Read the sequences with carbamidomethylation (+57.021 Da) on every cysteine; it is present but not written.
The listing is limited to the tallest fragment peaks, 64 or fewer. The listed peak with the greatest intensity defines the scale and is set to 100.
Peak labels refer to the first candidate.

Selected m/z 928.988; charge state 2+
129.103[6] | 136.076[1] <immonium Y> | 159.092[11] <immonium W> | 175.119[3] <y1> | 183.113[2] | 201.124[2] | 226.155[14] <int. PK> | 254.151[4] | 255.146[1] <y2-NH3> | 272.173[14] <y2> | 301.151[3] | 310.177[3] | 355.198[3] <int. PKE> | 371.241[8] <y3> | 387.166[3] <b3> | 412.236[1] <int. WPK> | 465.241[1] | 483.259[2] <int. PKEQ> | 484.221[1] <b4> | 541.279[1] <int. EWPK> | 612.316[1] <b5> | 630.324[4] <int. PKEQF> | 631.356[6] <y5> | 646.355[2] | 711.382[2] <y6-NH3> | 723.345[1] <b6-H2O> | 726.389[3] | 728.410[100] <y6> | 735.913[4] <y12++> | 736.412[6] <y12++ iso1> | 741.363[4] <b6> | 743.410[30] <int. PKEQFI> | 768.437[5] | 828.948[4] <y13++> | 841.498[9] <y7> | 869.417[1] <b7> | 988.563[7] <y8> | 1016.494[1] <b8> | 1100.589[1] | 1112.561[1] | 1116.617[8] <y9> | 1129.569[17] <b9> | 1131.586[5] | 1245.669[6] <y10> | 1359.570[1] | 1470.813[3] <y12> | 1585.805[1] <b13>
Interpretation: AEWPKEQFIPPYVPR (0.99)
Molecular formula: C90H129N21O22 | Theoretical neutral mass: 1855.9621 Da | Organism: Homo sapiens | Stretches of unproven order: A1-E2, P11-Y12

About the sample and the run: The sample under study is from Homo sapiens. Enzyme used for proteolysis: trypsin. Fragmentation = HCD.